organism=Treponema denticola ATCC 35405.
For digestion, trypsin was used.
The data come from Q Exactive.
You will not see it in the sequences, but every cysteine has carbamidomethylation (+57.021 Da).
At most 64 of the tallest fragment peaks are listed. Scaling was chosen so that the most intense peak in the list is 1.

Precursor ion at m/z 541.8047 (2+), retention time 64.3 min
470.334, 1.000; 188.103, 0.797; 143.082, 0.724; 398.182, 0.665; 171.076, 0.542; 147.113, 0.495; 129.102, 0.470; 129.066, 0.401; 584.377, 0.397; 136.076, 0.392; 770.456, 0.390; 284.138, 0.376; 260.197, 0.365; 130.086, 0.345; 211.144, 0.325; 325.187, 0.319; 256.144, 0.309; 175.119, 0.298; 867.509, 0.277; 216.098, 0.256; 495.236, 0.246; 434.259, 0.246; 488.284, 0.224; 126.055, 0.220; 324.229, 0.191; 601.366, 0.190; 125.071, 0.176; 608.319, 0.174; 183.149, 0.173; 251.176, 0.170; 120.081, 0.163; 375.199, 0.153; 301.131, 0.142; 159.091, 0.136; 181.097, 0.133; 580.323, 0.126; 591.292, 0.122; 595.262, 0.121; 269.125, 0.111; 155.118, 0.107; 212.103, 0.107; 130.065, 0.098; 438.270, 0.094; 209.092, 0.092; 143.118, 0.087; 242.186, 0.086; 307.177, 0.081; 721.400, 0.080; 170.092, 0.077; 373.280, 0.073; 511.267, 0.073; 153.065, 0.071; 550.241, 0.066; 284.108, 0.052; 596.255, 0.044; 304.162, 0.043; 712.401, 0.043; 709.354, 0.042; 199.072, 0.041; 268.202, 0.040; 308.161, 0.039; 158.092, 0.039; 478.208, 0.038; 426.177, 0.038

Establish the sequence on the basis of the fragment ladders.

Charge 2+ and m/z 541.8047 put the neutral mass of the precursor at 1081.595 Da.

y ladder as read from the C-terminus, with water plus a proton (19.018) as the base:
y1 147.113: +128.095 = K
y2 260.197: +113.084 = L/I
y3 373.280: +113.083 = L/I
y4 470.334: +97.054 = P
y5 584.377: +114.043 = N
y6 770.456: +186.079 = W
y7 867.509: +97.053 = P
Going from the last y ion to the whole peptide (MH+): 215.09 = a gap, perhaps N + T, or Q + S

Result: <gap 215.09>PWNPLLK, incomplete where a mass is shown. L stands for leucine or isoleucine, which have the same mass.

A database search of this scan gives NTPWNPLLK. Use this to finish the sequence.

NT accounts for the 215.09 gap (calc. 215.091).
Total: 1081.592 Da calculated, 1081.595 Da from the precursor.

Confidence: very high, 99%
Identified fragments: y_1 +K 147.113 | y_2 +L 260.197 | y_3 +L 373.280 | y_4 +P 470.334 | y_5 +N 584.377 | y_6 +W 770.456 | y_7 +P 867.509 | y_7++ 434.259 | b_2 +NT 216.098 | y_1-H2O 129.102 | y_1-NH3 130.086 | y_2-H2O 242.186 | b_2-NH3 199.072 | b_5-H2O 595.262 | a_2 188.103 | int. PLL 324.229 | int. NPL 325.187 | int. PWN 398.182 | int. NPLL 438.270 | int. PWNP 495.236 | int. WNPL 511.267 | int. PWNPL 608.319 | int. PWNPLL 721.400 | immonium W 159.091